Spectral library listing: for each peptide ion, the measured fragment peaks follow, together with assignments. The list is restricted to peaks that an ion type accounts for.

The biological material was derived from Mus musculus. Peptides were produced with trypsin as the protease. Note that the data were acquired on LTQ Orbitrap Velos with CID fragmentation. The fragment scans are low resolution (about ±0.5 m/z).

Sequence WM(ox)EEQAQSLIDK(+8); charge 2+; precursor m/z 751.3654
253.25 38 y2-NH3
270.26 35 y2
334.24 18 b2
383.47 18 y3
496.34 24 y4
583.47 41 y5
592.35 14 b4
658.46 15 y11 2+
694.52 10 y6-NH3
702.27 13 b5-H2O
703.45 13 b5-NH3
720.37 16 b5
782.68 50 y7
783.64 17 y7 isotope
893.65 13 y8-NH3
910.72 65 y8
911.66 12 y8 isotope
919.48 13 b7
989.44 10 b8-NH3
1021.71 13 y9-H2O
1039.71 38 y9
1102.56 13 b9-NH3
1168.66 100 y10
1169.65 33 y10 isotope
1232.58 13 b10
Confidence in the match: 99%

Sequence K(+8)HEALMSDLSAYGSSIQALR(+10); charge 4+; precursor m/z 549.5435
298.40 19 y2
369.43 42 y3
403.41 9 b3 or b7 2+
479.32 10 y4-H2O
497.33 100 y4
498.30 32 y4 isotope
517.31 49 b9 2+
587.51 24 b5 or b11-H2O 2+
596.47 66 b11 2+
610.45 44 y5
677.82 18 b12 2+
697.46 25 y6
706.69 53 b13 2+
784.38 45 y7
793.41 34 b15 2+
805.54 17 b7
841.43 25 y8
850.03 12 b16 2+
Confidence in the match: 99%

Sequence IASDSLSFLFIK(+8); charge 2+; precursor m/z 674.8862
268.29 6 y2
272.30 5 b3
369.35 4 b4-H2O
387.33 6 b4
415.42 24 y3
456.30 10 b5-H2O
474.26 6 b5
528.41 17 y4
569.41 14 b6-H2O
573.98 52 y10-H2O 2+
587.48 9 b6
609.43 11 y11-H2O 2+
762.61 79 y6
763.61 20 y6 isotope
803.55 6 b8-H2O
821.59 5 b8
875.65 33 y7
876.72 9 y7 isotope
916.59 5 b9-H2O
934.67 7 b9
962.72 29 y8
963.68 8 y8 isotope
1063.59 6 b10-H2O
1077.68 14 y9
1078.74 5 y9 isotope
1081.63 7 b10
1146.79 7 y10-H2O
1164.74 100 y10
1165.77 32 y10 isotope
1176.68 4 b11-H2O
1194.64 7 b11
1195.68 4 b11 isotope
1217.81 6 y11-H2O
1235.73 15 y11
1236.68 5 y11 isotope
Confidence in the match: 99%